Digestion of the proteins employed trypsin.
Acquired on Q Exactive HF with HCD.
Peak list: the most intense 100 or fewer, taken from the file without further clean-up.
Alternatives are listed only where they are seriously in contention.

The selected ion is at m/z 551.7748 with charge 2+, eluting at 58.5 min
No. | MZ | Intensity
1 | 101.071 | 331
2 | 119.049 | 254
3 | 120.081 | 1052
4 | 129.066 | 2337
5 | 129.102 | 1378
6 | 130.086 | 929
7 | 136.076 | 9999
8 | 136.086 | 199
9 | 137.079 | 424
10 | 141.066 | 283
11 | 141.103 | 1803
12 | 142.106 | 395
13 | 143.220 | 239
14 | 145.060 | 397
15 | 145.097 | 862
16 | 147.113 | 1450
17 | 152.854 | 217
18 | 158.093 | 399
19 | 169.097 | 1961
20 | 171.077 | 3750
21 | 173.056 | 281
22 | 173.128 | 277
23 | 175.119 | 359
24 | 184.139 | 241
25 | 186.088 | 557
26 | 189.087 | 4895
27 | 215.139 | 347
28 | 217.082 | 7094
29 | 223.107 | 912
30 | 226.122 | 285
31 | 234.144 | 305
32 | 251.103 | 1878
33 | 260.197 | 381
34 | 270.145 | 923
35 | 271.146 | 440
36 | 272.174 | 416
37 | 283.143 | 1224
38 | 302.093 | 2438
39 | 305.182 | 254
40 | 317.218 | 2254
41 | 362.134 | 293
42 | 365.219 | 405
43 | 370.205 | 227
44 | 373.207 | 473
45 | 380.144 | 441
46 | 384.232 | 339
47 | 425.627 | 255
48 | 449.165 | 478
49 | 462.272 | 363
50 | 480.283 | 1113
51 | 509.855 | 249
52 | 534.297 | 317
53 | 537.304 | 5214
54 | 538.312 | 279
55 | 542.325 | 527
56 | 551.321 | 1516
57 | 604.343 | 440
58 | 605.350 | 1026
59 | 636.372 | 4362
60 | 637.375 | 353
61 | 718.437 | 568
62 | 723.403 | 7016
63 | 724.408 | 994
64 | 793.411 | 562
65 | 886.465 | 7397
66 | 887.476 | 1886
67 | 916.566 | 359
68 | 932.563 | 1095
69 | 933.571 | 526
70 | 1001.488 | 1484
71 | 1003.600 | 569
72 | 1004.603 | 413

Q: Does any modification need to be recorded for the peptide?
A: Nope.

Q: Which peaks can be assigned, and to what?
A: 147.113 (y1), 260.197 (y2), 317.218 (y3), 480.283 (y4), 537.304 (y5), 636.372 (y6), 723.403 (y7), 886.465 (y8), 1001.488 (y9), 217.082 (b2), 380.144 (b3), 129.102 (y1-H2O), 130.086 (y1-NH3), 462.272 (y4-H2O), 362.134 (b3-H2O), 449.165 (b4-H2O), 189.087 (a2), 223.107 (internal YS-CO), 251.103 (internal YS), 136.076 (Y immonium), 137.079 (Y immonium 13C), 538.312 (y5 13C), 637.375 (y6 13C), 724.408 (y7 13C), 887.476 (y8 13C)

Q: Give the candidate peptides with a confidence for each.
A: TDYSVGYGLK (99%)

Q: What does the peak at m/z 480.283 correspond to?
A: m/z 480.283 corresponds to y4, i.e. the last 4 residues (YGLK), charge 1+.

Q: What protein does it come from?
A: Glycerol phosphate lipoteichoic acid synthase (BSQ49_08720, A0A3S6QQC5, Liquorilactobacillus hordei), residues 383 to 392.

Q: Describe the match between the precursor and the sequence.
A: m/z calculated: 551.7744. Resulting error: +0.7 ppm.

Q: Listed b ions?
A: b2 and b3.